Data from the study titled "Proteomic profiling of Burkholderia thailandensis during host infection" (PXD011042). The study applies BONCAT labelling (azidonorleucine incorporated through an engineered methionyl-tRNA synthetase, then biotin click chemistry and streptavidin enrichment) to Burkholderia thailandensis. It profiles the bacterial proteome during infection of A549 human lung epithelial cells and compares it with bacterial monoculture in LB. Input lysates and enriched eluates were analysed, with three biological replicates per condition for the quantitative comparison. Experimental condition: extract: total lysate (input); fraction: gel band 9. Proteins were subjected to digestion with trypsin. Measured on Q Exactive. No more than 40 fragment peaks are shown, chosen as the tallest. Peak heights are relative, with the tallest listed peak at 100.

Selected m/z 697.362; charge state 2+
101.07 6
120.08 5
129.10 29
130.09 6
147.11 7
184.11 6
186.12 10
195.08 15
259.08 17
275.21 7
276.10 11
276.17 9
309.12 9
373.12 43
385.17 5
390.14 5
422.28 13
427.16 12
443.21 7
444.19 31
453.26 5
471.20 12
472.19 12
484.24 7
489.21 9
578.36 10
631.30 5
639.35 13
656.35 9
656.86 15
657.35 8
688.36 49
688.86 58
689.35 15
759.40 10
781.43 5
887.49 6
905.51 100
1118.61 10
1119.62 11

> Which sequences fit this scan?
QM(ox)NVPTEGVFKK
Reliability: 99%

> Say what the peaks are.
905.51 y8 | 688.86 prec-NH3++ | 688.36 prec-H2O++ | 373.12 b3-NH3 | 129.10 y1-H2O | 259.08 b2-NH3 | 422.28 y3 | 472.19 b4-NH3 | 471.20 b4-H2O | 1119.62 y10 isotope | 276.10 b2 | 1118.61 y10 | 578.36 y5 | 489.21 b4 | 276.17 internal FK | 147.11 y1 | 484.24 internal PTEGV | 275.21 y2 | 887.49 y8-H2O | 101.07 a1 | 130.09 y1-NH3 | 120.08 immonium F | 390.14 b3 | 385.17 internal PTEG | 453.26 y8++ | 631.30 internal PTEGVF

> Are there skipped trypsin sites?
1 skipped, after K11.

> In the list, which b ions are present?
b2, b3 and b4.

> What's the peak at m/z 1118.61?
m/z 1118.61 corresponds to y10, i.e. the last 10 residues (NVPTEGVFKK), charge 1+.